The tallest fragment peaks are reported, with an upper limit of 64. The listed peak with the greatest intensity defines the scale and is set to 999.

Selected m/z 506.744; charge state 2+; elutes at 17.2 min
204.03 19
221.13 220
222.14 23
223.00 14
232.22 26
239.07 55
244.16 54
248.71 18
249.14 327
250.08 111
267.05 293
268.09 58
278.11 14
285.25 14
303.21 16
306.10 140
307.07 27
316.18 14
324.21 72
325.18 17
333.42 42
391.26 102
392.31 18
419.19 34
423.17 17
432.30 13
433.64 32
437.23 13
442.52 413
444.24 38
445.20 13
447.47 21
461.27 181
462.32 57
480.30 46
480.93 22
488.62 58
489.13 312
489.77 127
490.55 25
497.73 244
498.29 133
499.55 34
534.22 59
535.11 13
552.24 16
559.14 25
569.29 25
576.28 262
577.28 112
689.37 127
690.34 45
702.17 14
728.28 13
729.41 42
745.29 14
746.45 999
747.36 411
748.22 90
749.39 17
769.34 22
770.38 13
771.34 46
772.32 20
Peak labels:
y2 232.22
a2 239.07
b2-H2O 249.14
b2 267.05
b3-H2O 306.10
b3 324.21
b7²⁺ 391.26
b4-H2O 419.19
y8²⁺ 442.52
y4-NH3 444.24
y4-NH3+i 445.20
y4 461.27
y4+i 462.32
parent-H2O²⁺ 497.73
b5-H2O 534.22
b5-H2O+i 535.11
y5 576.28
y5+i 577.28
y6 689.37
y6+i 690.34
y7-NH3 729.41
y7 746.45
y7+i 747.36
Assignment: EHGIDQTGR, probability 99%
Mods: none
Backbone bonds with an ion: 6 of 8
From protein: Tubulin beta-7 chain (TUBB7, P29515)
Cleavage: one end was not made by the enzyme
Residues the ladder does not order: Q6-T7, G8-R9

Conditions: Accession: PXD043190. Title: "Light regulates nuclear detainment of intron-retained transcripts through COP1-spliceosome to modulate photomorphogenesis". Origin (species): Arabidopsis thaliana. Sample details: genotype: DCS5 overexpression (YFP tag); treatment: immunoprecipitation bait DCS5 (YFP tag). Enzyme: trypsin. Instrument = Orbitrap Fusion; fragmentation = HCD. Fragment tolerance: 0.5 m/z.